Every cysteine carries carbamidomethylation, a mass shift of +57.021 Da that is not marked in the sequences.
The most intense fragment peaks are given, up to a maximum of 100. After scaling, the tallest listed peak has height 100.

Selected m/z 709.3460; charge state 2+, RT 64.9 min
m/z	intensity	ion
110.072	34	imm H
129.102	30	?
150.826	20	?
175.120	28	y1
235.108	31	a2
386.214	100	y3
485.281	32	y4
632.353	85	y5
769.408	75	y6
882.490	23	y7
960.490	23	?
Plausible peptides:
1. DFDGTLHFVPNR - 0.99
Calculated monoisotopic mass: 1416.6786 Da
Precursor error: -0.8 ppm
Intensity explained: 85%
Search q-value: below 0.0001
Protein: Mechanosensitive ion channel family protein (IGS65_008080, A0AAX1K2B6)
Organism: Streptococcus mutans
Measured neutral mass: 1416.677 Da

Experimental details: Source organism: Streptococcus mutans serotype C. Experimental condition: material: cytoplasmic membrane; medium: Terleckyj defined medium; genotype: sfp deletion. Protease: trypsin. Instrument for these spectra: Q Exactive HF.